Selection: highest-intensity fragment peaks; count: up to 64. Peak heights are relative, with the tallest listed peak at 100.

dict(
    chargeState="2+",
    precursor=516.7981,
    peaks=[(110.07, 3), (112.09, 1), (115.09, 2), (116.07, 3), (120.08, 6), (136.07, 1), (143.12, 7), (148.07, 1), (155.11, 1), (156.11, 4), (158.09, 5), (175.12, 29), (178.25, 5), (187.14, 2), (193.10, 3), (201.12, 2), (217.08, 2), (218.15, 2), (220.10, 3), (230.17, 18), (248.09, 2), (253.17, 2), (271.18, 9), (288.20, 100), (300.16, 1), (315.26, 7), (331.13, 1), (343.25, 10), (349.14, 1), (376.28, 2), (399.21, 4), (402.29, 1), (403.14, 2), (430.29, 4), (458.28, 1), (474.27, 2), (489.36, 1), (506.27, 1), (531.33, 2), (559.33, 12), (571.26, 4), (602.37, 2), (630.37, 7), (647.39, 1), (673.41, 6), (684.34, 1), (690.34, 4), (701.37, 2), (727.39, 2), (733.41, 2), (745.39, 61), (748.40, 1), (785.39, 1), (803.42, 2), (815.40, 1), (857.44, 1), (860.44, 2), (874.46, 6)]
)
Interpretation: [+229.1629]-LSEADLR, probability 70% or [+229.1629]-LSEADIR, probability 25%
Neutral mass: 1031.582 Da
Peak assignments for the first candidate: 112.09 = imm R-NH3, 158.09 = y1-NH3, 175.12 = y1, 217.08 = internal SE, 230.17 = intact tag, 271.18 = y2-NH3, 288.20 = y2, 300.16 = internal ADL, 315.26 = a1, 343.25 = b1, 402.29 = a2, 403.14 = internal SEAD, 430.29 = b2, 474.27 = y4, 531.33 = a3, 559.33 = b3, 602.37 = a4, 630.37 = b4, 690.34 = y6, 727.39 = b5-H2O, 745.39 = b5

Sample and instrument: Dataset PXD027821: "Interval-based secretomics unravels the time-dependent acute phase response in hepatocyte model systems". organism=Homo sapiens. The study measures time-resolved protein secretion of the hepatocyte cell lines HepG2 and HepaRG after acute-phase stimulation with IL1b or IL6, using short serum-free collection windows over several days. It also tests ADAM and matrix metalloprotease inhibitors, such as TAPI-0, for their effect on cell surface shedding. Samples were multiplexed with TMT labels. Experimental condition: material: secretome (cell culture supernatant). Enzymatic digestion was performed using trypsin. Tandem mass spectra were obtained on Q Exactive.